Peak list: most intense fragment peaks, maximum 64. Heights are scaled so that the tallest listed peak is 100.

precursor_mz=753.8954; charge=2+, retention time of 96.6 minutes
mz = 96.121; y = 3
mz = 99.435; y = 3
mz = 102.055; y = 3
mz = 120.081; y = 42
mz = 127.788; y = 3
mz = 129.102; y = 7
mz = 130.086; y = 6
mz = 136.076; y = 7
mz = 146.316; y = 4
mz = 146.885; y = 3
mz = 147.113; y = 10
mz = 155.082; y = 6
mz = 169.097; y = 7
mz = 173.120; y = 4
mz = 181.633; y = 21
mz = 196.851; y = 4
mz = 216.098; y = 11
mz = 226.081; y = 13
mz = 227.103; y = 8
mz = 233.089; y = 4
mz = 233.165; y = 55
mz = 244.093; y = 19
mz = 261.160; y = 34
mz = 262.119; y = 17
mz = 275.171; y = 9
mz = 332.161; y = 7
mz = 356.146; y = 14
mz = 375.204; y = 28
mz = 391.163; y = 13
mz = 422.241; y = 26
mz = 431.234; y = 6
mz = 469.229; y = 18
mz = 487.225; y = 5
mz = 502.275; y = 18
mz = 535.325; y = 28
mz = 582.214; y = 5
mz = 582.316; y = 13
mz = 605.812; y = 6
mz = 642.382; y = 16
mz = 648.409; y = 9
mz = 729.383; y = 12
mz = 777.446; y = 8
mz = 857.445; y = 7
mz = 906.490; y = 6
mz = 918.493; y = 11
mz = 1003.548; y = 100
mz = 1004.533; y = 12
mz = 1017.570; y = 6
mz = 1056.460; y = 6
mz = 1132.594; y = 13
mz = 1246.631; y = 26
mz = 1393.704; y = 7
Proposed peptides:
1. IFNEPEEILFQK - 0.99
Calculated mass: 1505.7766 Da | Error: -0.2 ppm | Backbone bonds with an ion: 11 of 11 | Order not shown by the fragments: none
Assigned peaks:
mz = 96.121; y = 3; ann = unknown
mz = 99.435; y = 3; ann = unknown
mz = 102.055; y = 3; ann = immonium E
mz = 120.081; y = 42; ann = immonium F
mz = 127.788; y = 3; ann = unknown
mz = 129.102; y = 7; ann = y1-H2O
mz = 130.086; y = 6; ann = y1-NH3
mz = 136.076; y = 7; ann = unknown
mz = 146.316; y = 4; ann = unknown
mz = 146.885; y = 3; ann = unknown
mz = 147.113; y = 10; ann = y1
mz = 155.082; y = 6; ann = unknown
mz = 169.097; y = 7; ann = unknown
mz = 173.120; y = 4; ann = unknown
mz = 181.633; y = 21; ann = unknown
mz = 196.851; y = 4; ann = unknown
mz = 216.098; y = 11; ann = int(NE-CO)
mz = 226.081; y = 13; ann = int(NE-H2O)
mz = 227.103; y = 8; ann = int(EP)
mz = 233.089; y = 4; ann = unknown
mz = 233.165; y = 55; ann = a2
mz = 244.093; y = 19; ann = int(NE)
mz = 261.160; y = 34; ann = b2
mz = 262.119; y = 17; ann = int(FN)
mz = 275.171; y = 9; ann = y2
mz = 332.161; y = 7; ann = unknown
mz = 356.146; y = 14; ann = int(EPE)
mz = 375.204; y = 28; ann = b3
mz = 391.163; y = 13; ann = int(FNE)
mz = 422.241; y = 26; ann = y3
mz = 431.234; y = 6; ann = unknown
mz = 469.229; y = 18; ann = int(PEEI)
mz = 487.225; y = 5; ann = b4-NH3
mz = 502.275; y = 18; ann = y8 2+
mz = 535.325; y = 28; ann = y4
mz = 582.214; y = 5; ann = unknown
mz = 582.316; y = 13; ann = int(PEEIL)
mz = 605.812; y = 6; ann = unknown
mz = 642.382; y = 16; ann = unknown
mz = 648.409; y = 9; ann = y5
mz = 729.383; y = 12; ann = int(PEEILF)
mz = 777.446; y = 8; ann = y6
mz = 857.445; y = 7; ann = unknown
mz = 906.490; y = 6; ann = y7
mz = 918.493; y = 11; ann = unknown
mz = 1003.548; y = 100; ann = y8
mz = 1004.533; y = 12; ann = unknown
mz = 1017.570; y = 6; ann = unknown
mz = 1056.460; y = 6; ann = unknown
mz = 1132.594; y = 13; ann = y9
mz = 1246.631; y = 26; ann = y10
mz = 1393.704; y = 7; ann = y11

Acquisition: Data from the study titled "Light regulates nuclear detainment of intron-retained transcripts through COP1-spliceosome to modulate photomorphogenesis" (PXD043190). Taxon: Arabidopsis thaliana. Sample details: genotype: DCS1 overexpression (YFP tag); treatment: immunoprecipitation bait DCS1 (YFP tag). The digestion used trypsin. Recorded with HCD fragmentation (instrument: Orbitrap Fusion).